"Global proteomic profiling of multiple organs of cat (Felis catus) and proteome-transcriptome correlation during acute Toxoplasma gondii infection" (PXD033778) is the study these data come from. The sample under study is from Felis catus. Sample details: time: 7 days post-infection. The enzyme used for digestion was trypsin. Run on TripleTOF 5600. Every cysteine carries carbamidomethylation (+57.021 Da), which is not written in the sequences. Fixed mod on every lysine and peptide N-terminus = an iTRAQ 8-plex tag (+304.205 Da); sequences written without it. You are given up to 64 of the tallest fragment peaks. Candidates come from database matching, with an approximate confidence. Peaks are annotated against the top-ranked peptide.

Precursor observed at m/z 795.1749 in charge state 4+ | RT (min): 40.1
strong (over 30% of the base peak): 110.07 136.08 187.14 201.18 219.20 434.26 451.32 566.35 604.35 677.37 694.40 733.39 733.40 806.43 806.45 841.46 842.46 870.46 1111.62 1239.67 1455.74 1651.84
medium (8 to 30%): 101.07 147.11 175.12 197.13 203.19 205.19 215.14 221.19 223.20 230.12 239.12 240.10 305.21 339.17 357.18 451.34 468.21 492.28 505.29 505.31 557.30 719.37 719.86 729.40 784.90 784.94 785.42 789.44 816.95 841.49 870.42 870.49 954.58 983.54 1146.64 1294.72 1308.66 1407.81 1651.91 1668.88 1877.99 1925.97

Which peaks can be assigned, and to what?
{"y1 +K": 451.32, "y2 +D": 566.35, "y3 +Q": 694.40, "y4 +F": 841.46, "b1 +E": 434.26, "b2 +A": 505.29, "b3 +V": 604.35, "b4 +E": 733.40, "b5 +H": 870.46, "b6 +L": 983.54, "b6^2": 492.28, "b7 +Q": 1111.62, "b8 +Q": 1239.67, "b10 +SE": 1455.74, "b11^2 +L": 784.90, "b14 +TQQ": 1925.97, "y3-NH3": 677.37, "b9-H2O": 1308.66, "b10-H2O^2": 719.37, "b10-NH3^2": 719.86, "b12-H2O": 1651.84, "int(LT-CO)": 187.14, "int(LT-H2O)": 197.13, "int(LT)": 215.14, "immonium Q": 101.07, "immonium H": 110.07, "whole tag": 305.21}

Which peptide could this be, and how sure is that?
#1 EAVEHLQQSELTQQLNALFQDK, 99%

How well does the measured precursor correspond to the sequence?
We calculate m/z 795.1805, so the error is -7.0 ppm.